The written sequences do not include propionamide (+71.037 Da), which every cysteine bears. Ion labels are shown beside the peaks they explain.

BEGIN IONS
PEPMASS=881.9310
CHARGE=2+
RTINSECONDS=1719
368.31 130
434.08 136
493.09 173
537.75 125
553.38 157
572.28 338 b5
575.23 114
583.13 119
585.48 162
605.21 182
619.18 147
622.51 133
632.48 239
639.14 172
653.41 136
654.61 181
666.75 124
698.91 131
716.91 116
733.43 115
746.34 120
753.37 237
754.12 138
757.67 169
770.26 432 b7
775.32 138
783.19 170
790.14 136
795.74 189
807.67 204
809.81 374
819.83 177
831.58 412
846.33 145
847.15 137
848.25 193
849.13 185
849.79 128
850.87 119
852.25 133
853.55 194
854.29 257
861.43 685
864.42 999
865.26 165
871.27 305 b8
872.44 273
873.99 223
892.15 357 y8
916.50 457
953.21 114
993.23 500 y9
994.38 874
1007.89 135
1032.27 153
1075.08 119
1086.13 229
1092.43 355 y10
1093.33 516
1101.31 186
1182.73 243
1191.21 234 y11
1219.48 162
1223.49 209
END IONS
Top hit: LSEEIVVTPNQDSGM[Oxidation]K
ID confidence: 90%
Molecular formula: C73H123N19O29S
Share of listed intensity explained: 17%
Bonds covered: 4 of 15
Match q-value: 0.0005
From protein: Zinc finger CCCH domain-containing protein 14 (Zc3h14, Q8BJ05)
Protein positions: 474-489
Protein's organism: Mus musculus
Observed mass: 1761.847 Da
Residues the ladder does not order: L1-I5, P9-K16

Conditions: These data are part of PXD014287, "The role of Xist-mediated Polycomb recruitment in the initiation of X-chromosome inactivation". The sample analysed here came from Mus musculus. About 500 million differentiated ES cells were formaldehyde cross-linked, lysed and sonicated. Xist RNA was captured by ChIRP with biotinylated probes. Bound proteins were separated by bis-tris SDS-PAGE and analysed by LC-MS/MS on an LTQ Orbitrap Velos, searched with Byonic. Sample details: strain: male embryonic stem cells, Xist-TetOP; material: differentiating embryonic stem cells; treatment: doxycycline (Xist induction); dose: 1.5 µg/ml; time: day 3 of differentiation; medium: LIF withdrawal differentiation medium (DMEM, 10% FBS); extract: Xist ChIRP pull-down, SDS-PAGE separated. Digestion of the proteins employed trypsin. Data were collected on LTQ Orbitrap Velos. Expect fragment mass errors of up to 0.5 m/z.